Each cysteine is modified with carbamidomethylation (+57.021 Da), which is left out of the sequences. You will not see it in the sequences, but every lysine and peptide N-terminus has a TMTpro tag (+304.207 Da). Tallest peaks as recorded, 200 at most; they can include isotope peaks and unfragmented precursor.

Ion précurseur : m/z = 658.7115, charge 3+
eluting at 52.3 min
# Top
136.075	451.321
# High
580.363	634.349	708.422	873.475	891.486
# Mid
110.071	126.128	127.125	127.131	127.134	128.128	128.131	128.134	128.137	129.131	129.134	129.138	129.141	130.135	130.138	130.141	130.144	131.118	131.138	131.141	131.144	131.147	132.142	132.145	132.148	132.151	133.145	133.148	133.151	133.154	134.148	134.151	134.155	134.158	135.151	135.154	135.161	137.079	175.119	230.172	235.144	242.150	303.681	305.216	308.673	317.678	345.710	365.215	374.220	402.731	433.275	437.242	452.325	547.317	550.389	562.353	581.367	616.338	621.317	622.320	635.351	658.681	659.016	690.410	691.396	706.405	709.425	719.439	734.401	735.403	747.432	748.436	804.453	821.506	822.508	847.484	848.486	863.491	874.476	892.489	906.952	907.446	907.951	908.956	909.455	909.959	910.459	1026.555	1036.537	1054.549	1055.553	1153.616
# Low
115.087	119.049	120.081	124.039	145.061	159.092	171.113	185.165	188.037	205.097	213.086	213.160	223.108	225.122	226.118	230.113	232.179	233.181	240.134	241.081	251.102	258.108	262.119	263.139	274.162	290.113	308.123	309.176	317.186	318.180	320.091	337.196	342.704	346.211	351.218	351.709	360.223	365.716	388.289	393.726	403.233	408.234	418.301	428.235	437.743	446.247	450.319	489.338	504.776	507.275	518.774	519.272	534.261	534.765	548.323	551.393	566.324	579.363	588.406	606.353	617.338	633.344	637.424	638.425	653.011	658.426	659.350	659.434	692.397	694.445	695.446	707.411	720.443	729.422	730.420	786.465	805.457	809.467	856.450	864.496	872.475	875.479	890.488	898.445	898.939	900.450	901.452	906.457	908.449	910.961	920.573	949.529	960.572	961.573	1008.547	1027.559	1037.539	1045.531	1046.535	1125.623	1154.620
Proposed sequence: QNSIGSYVLQEK (prob. 0.99)
Modifications: only the fixed ones; Formula: C75[13C]14H146N18[15N]4O27; Theoretical neutral mass: 1973.1079 Da; Precursor mass error: +2.4 ppm; Matched intensity: 74%; Bonds covered: 11 of 11; Species: Homo sapiens
Fragment ions: 126.128 tag reporter, 127.125 tag reporter, 127.131 tag reporter, 127.134 tag reporter, 128.128 tag reporter, 128.131 tag reporter, 128.134 tag reporter, 128.137 tag reporter, 129.131 tag reporter, 129.134 tag reporter, 129.138 tag reporter, 129.141 tag reporter, 130.135 tag reporter, 130.138 tag reporter, 130.141 tag reporter, 130.144 tag reporter, 131.138 tag reporter, 131.141 tag reporter, 131.144 tag reporter, 131.147 tag reporter, 132.142 tag reporter, 132.145 tag reporter, 132.148 tag reporter, 132.151 tag reporter, 133.145 tag reporter, 133.148 tag reporter, 133.151 tag reporter, 133.154 tag reporter, 134.148 tag reporter, 134.151 tag reporter, 134.155 tag reporter, 134.158 tag reporter, 135.151 tag reporter, 135.154 tag reporter, 135.161 tag reporter, 136.075 imm. Y, 137.079 imm. Y iso1, 145.061 internal GS, 171.113 internal IG, 185.165 internal VL-28, 213.160 internal VL, 223.108 internal SY-28, 230.113 internal QE-28, 235.144 internal YV-28, 242.150 internal LQ, 251.102 internal SY, 258.108 internal QE, 263.139 internal YV, 290.113 internal GSY-18, 305.216 intact tag, 308.123 internal GSY, 345.710 y3-18^2+, 346.211 y3-18^2+ iso1, 433.275 b1, 451.321 y1, 452.325 y1 iso1, 547.317 b2, 548.323 b2 iso1, 562.353 y2-18, 580.363 y2, 581.367 y2 iso1, 606.353 a3, 616.338 b3-18, 617.338 b3-18 iso1, 634.349 b3, 635.351 b3 iso1, 690.410 y3-18, 691.396 y3-17, 692.397 y3-17 iso1, 708.422 y3, 709.425 y3 iso1, 719.439 a4, 720.443 a4 iso1, 729.422 b4-18, 730.420 b4-18 iso1, 747.432 b4, 748.436 b4 iso1, 804.453 b5, 805.457 b5 iso1, 821.506 y4, 822.508 y4 iso1, 863.491 a6, 864.496 a6 iso1, 873.475 b6-18, 874.476 b6-18 iso1, 875.479 b6-18 iso2, 891.486 b6, 892.489 b6 iso1, 920.573 y5, 1026.555 a7, 1027.559 a7 iso1, 1036.537 b7-18, 1037.539 b7-18 iso1, 1054.549 b7, 1055.553 b7 iso1, 1125.623 a8, 1153.616 b8, 1154.620 b8 iso1

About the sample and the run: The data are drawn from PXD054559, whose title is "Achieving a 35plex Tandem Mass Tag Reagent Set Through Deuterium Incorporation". The sample was obtained from Homo sapiens. Sample details: material: cells. Enzyme used for proteolysis: trypsin. Which fragmentation method? HCD.